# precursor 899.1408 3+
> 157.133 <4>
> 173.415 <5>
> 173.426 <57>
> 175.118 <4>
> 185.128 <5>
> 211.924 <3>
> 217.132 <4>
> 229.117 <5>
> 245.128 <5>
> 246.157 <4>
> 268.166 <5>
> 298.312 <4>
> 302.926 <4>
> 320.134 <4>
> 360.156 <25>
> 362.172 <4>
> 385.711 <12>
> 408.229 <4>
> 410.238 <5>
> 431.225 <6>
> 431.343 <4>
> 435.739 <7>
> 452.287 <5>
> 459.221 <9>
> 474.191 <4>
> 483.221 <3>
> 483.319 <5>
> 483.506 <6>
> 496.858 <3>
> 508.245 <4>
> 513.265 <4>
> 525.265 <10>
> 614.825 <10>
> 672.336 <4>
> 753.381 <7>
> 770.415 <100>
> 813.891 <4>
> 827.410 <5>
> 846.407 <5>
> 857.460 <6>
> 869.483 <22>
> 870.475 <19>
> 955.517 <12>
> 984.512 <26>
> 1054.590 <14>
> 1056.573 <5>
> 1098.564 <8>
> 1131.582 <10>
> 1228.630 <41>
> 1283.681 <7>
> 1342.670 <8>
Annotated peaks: 175.118 y1 | 246.157 y2 | 770.415 y7 | 385.711 y7(2+) | 869.483 y8 | 984.512 y9 | 1131.582 y10 | 1228.630 y11 | 614.825 y11(2+) | 1342.670 y12 | 185.128 b2 | 452.287 b5 | 955.517 b10 | 1054.590 b11 | 753.381 y7-NH3 | 157.133 a2 | 217.132 int. PF-CO | 229.117 int. LD | 245.128 int. PF | 268.166 int. PGL | 360.156 int. PFD | 362.172 int. DFV | 410.238 int. PGLAA | 459.221 int. PFDV | 525.265 int. PANEL
Sequence: IAPGLAADFVVLDANPFDVPANELAR
Conf.: highly likely, 90%
Formula: C123H191N31O37; Monoisotopic mass: 2694.4017 Da; Error: -0.4 ppm; Matched intensity: 66%; Cleavages seen: 12 of 25; Protein: Amidohydrolase (WMQ36_26880, A0ABV1DDZ6); Position in protein: 497-522; Order taken from the database: I1-A2, P3-L5, A6-V10, L12-A14, P20-L24

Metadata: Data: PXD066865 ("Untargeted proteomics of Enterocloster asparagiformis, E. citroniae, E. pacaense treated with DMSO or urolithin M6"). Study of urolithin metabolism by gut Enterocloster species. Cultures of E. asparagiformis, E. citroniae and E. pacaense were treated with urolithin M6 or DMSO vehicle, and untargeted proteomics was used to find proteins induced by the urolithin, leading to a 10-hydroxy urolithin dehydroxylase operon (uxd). Recorded for this sample: material: cell lysate; treatment: vehicle (DMSO); time: 4 h. Digestion protease: trypsin. The spectra were recorded on Orbitrap Fusion.